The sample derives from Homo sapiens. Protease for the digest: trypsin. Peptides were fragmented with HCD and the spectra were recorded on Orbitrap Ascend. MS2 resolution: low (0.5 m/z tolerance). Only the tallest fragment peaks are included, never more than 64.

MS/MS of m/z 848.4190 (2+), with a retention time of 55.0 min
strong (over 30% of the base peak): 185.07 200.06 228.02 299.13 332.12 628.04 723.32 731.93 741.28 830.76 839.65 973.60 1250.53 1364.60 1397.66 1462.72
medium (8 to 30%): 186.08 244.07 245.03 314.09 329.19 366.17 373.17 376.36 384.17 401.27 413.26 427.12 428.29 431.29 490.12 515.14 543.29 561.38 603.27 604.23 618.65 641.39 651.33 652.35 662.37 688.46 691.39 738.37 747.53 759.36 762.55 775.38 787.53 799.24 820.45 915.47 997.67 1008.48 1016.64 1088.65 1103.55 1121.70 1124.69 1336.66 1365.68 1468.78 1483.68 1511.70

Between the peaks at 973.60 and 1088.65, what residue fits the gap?
A gap of 115.05 fits aspartate (D), residue mass 115.03.

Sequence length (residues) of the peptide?
Residue count: 13.

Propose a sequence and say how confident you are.
SQPER(+10)DWVLNEFR(+10) (prob. 0.99)

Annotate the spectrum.
y1+ at 185.07 | y2-H2O+ at 314.09 | y2+ at 332.12 | b9++ at 561.38 | y9++ at 628.04 | y5+ at 688.46 | b6+ at 723.32 | y11++ at 741.28 | y6+ at 787.53 | p-H2O++ at 839.65 | y7+ at 973.60 | b8+ at 1008.48 | y8+ at 1088.65 | b9-H2O+ at 1103.55 | b9+ at 1121.70 | a11+ at 1336.66 | b11+ at 1364.60 | b11+ iso1 at 1365.68 | b12+ at 1511.70

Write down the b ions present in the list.
b6, b8, b9, b11 and b12.

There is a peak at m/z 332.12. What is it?
That's y2+ at m/z 332.12, in other words the last 2 residues (FR), charge 1+.

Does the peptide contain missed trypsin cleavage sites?
The peptide contains none.